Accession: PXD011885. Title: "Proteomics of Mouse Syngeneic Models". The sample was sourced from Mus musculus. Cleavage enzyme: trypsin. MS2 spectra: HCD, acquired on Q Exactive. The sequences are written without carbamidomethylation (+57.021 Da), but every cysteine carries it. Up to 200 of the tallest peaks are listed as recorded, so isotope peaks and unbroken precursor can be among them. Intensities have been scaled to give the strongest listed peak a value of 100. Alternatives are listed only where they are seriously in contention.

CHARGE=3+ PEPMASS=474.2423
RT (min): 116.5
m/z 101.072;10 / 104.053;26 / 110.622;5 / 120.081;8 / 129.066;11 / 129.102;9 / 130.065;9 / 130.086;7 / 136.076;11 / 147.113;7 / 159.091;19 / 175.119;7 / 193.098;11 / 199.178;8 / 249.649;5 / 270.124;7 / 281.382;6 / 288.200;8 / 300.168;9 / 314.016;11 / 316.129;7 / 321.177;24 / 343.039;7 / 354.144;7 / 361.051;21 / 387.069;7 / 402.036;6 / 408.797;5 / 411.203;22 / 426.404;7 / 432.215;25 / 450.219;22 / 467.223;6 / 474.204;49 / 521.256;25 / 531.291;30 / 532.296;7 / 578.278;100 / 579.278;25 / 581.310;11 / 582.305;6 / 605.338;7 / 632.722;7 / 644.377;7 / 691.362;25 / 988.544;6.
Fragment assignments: {"578.278": "y6", "104.053": "imm(M)", "521.256": "y5", "691.362": "y7", "579.278": "y6 13C", "321.177": "y3", "450.219": "y4", "411.203": "b3-H2O", "159.091": "imm(W)", "581.310": "b5-H2O", "129.066": "internal GA", "101.072": "internal GA-CO", "129.102": "y1-H2O", "300.168": "internal WL", "316.129": "b2", "130.086": "y1-NH3", "147.113": "y1"}
Matches:
  EWLLGMLGAESSK (firm, 99%)
Calculated monoisotopic mass: 1419.7068 Da | Mass error: -1.2 ppm | Explained intensity: 54% | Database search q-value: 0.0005 | Source protein: DNA topoisomerase 2-alpha (Top2a, Q01320) | Protein's organism: Mus musculus | Order taken from the database: E1-W2, L3-M6